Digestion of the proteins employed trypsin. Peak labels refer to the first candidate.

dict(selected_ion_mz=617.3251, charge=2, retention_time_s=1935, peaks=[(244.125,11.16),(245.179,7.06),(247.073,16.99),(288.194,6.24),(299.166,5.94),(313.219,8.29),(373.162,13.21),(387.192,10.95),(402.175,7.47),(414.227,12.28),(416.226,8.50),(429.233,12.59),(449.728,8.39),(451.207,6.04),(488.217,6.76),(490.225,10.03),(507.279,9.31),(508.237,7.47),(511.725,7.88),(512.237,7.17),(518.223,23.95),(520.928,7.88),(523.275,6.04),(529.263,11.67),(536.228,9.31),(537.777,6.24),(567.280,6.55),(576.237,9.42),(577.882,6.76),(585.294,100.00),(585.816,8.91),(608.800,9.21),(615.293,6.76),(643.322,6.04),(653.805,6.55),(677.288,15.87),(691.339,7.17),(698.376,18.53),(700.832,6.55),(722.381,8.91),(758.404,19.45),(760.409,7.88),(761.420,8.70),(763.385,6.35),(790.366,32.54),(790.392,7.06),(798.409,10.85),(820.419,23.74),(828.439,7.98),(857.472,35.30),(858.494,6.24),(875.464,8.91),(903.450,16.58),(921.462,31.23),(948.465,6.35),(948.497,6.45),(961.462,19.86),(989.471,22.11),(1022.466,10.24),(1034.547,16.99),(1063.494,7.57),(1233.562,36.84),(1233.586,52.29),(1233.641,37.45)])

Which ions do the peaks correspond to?
414.227 → b4
451.207 → b8-NH3^2
512.237 → b5-NH3
529.263 → b5
608.800 → precursor-NH3^2
758.404 → b7
820.419 → y7
903.450 → y8-H2O
921.462 → y8
989.471 → b9
1034.547 → y9
1233.641 → precursor

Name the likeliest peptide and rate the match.
* AQITDKTC[Carbamidomethyl]AII, 99%